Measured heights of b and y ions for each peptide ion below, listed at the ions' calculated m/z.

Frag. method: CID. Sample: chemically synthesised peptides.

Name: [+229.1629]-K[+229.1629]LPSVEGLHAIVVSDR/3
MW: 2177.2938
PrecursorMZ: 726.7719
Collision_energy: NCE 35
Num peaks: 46
288.161 192 y5²⁺
290.146 61 y2
294.218 101 b1²⁺
344.703 71 y6²⁺
350.760 81 b2²⁺
377.178 50 y3
380.222 20 y7²⁺
399.286 30 b3²⁺
442.802 161 b4²⁺
448.751 272 y8²⁺
476.246 121 y4
492.336 182 b5²⁺
505.293 20 y9²⁺
533.804 121 y10²⁺
556.858 474 b6²⁺
575.315 434 y5
585.368 999 b7²⁺
587.428 182 b1
598.325 101 y11²⁺
641.910 908 b8²⁺
647.859 131 y12²⁺
688.399 939 y6
691.375 101 y13²⁺
700.512 383 b2
710.440 868 b9²⁺
739.902 91 y14²⁺
745.958 747 b10²⁺
759.436 787 y7
796.444 40 y15²⁺
797.565 20 b3
802.500 575 b11²⁺
852.035 182 b12²⁺
884.597 91 b4
896.495 545 y8
901.569 161 b13²⁺
983.665 50 b5
1002.598 949 b15²⁺
1009.579 353 y9
1066.600 172 y10
1112.708 192 b6
1169.729 61 b7
1195.643 81 y11
1282.813 252 b8
1294.711 262 y12
1381.743 10 y13
1478.796 40 y14

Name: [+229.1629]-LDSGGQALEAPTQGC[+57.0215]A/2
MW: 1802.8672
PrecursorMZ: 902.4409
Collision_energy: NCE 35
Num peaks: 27
307.107 22 y3
343.254 33 b1
435.166 33 y4
458.281 44 b2
536.213 22 y5
545.313 22 b3
602.335 44 b4
633.266 867 y6
659.356 55 b5
704.303 856 y7
787.415 121 b6
833.346 252 y8
858.452 461 b7
946.430 88 y9
971.536 307 b8
1017.467 77 y10
1100.578 933 b9
1145.526 33 y11
1171.616 999 b10
1202.547 44 y12
1259.568 33 y13
1268.668 11 b11
1346.600 11 y14
1369.716 55 b12
1461.627 11 y15
1497.775 66 b13
1554.796 33 b14

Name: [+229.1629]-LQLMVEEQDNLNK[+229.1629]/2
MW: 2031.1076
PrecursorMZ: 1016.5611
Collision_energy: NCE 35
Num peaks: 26
343.254 150 b1
376.276 250 y1
471.313 410 b2
490.319 200 y2
584.397 430 b3
603.403 110 y3
609.812 20 y8²⁺
715.437 629 b4
717.446 999 y4
814.506 569 b5
832.473 230 y5
845.438 20 y12²⁺
943.548 589 b6
960.531 310 y6
1072.591 380 b7
1089.574 370 y7
1200.650 280 b8
1218.616 529 y8
1315.677 799 b9
1317.685 450 y9
1429.719 110 b10
1448.725 350 y10
1542.803 150 b11
1561.809 190 y11
1656.846 130 b12
1689.868 150 y12

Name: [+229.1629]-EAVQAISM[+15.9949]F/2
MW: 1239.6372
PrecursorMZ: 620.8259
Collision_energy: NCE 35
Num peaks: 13
313.122 80 y2
359.213 20 b1
400.154 549 y3
513.238 60 y4
529.318 490 b3
584.275 60 y5
657.377 80 b4
712.333 50 y6
728.414 130 b5
841.498 999 b6
882.439 20 y8
928.530 150 b7
1075.566 10 b8

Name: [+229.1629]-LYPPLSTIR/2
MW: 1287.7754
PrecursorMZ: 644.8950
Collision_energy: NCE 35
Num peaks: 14
288.203 10 y2
343.254 450 b1
392.240 10 y7²⁺
476.283 20 y4
506.318 669 b2
589.367 10 y5
603.370 40 b3
686.420 70 y6
783.472 999 y7
813.507 110 b5
900.539 60 b6
946.536 529 y8
1001.587 90 b7
1114.671 80 b8

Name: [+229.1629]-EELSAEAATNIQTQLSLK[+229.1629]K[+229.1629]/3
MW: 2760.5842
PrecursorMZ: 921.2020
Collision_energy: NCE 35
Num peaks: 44
359.213 171 b1
367.270 43 y2²⁺
376.276 271 y1
423.812 14 y3²⁺
467.328 157 y4²⁺
488.255 314 b2
523.871 128 y5²⁺
587.900 128 y6²⁺
601.339 357 b3
638.424 314 y7²⁺
688.371 342 b4
702.453 228 y8²⁺
733.534 357 y2
759.409 400 b5
816.016 171 y10²⁺
846.618 314 y3
866.540 400 y11²⁺
888.451 999 b6
902.059 385 y12²⁺
933.650 714 y4
937.577 471 y13²⁺
959.488 471 b7
1002.099 285 y14²⁺
1030.525 428 b8
1037.617 271 y15²⁺
1046.734 428 y5
1081.133 414 y16²⁺
1131.573 214 b9
1137.675 471 y17²⁺
1174.792 214 y6
1193.665 585 b18²⁺
1202.197 371 y18²⁺
1245.616 228 b10
1275.840 457 y7
1358.700 342 b11
1403.899 328 y8
1486.759 143 b12
1516.983 71 y9
1587.806 57 b13
1631.026 29 y10
1715.865 57 b14
1803.110 14 y12
1828.949 71 b15
1915.981 29 b16

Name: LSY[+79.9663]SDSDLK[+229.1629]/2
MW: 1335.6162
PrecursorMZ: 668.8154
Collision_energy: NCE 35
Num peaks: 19
201.123 10 b2
346.213 10 y4²⁺
376.276 999 y1
444.153 140 b3
447.243 50 y6²⁺
489.360 559 y2
531.185 160 b4
568.757 120 y7²⁺
604.387 430 y3
612.273 300 y8²⁺
646.212 669 b5
691.419 400 y4
733.244 60 b6
806.446 290 y5
848.271 260 b7
893.478 509 y6
961.355 230 b8
1136.507 130 y7
1223.539 20 y8